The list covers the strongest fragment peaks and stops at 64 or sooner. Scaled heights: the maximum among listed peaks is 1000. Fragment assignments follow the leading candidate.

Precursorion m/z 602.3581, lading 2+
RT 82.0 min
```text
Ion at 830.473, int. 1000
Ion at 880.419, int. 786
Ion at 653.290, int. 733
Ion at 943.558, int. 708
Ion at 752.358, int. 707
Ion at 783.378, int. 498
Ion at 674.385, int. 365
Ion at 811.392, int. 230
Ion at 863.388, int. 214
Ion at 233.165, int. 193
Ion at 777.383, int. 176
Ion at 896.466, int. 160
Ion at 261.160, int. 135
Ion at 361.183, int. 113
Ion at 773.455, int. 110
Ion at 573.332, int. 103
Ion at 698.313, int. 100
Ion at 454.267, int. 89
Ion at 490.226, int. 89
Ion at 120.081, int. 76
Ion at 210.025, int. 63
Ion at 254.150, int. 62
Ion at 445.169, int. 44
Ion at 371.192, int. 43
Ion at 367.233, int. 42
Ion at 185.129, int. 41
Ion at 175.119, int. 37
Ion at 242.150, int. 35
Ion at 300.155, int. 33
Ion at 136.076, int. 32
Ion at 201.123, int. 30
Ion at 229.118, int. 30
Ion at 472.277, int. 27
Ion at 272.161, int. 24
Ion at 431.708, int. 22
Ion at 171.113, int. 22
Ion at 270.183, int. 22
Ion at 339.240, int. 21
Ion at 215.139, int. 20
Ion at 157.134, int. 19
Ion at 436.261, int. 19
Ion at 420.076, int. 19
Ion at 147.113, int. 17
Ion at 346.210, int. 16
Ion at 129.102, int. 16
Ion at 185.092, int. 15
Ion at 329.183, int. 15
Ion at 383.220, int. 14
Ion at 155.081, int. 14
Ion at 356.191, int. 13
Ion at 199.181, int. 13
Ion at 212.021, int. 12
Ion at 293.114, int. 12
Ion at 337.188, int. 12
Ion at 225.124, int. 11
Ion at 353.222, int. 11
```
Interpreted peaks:
120.081  imm(F)
129.102  y1-H2O
147.113  y1
201.123  y2-NH3
233.165  a2
261.160  b2
270.183  int. LGV
329.183  y3-NH3
346.210  y3
356.191  int. NLQ
472.277  y9^2
573.332  y5
674.385  y6
773.455  y7
830.473  y8
943.558  y9
Plausible peptides:
1. LFLGVTNLQAK - 0.99
Modified residues: none
Elemental formula: C56H94N14O15
Theoretical neutral mass: 1202.7023 Da
Intensity explained: 38%
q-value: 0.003
Source protein: Collagen alpha-1(XIV) chain (COL14A1, Q05707)
Cleavage: one end was not made by the enzyme

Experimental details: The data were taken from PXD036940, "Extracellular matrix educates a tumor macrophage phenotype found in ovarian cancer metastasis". The origin of the sample is Homo sapiens. Sample conditions: clinical group: ovarian cancer metastasis; extract: ECM enrichment, urea solubilization, trypsin digest. Proteolytic enzyme: trypsin. Tandem mass spectra were obtained on Q Exactive.